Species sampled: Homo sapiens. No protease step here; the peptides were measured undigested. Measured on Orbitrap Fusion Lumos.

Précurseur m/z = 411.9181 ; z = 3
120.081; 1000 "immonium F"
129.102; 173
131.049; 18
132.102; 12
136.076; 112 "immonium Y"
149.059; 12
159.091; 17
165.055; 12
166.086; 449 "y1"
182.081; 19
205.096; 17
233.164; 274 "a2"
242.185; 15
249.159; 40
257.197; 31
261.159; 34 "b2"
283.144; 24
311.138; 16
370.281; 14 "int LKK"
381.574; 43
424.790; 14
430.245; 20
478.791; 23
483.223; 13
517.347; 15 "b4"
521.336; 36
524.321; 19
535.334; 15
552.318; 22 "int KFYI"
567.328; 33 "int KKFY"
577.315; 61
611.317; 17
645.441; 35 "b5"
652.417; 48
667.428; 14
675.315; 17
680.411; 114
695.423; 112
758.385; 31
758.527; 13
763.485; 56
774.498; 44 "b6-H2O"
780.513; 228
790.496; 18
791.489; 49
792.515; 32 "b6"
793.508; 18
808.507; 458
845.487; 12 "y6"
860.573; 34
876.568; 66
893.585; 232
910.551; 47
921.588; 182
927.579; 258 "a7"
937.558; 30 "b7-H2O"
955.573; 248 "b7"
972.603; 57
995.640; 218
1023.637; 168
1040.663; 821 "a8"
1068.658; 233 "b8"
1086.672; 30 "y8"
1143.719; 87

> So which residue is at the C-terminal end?
F (phenylalanine).

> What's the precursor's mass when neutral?
1232.732 Da, which is the difference m/z − 1.00728 multiplied by 3.

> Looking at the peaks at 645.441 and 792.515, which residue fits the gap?
Observed 147.074, residue mass 147.068, matched to phenylalanine (F).

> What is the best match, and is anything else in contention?
FLKKKFYIF
Assignment confidence: very strong, 99%

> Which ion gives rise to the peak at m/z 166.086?
m/z 166.086 is labelled y1, which refers to the last residue (F), charge 1+.

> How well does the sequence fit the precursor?
Referenced to the computed m/z of 411.9180, the error is +0.3 ppm.

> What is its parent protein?
WASH complex subunit 4 (WASHC4, Q2M389), residues 845 to 853.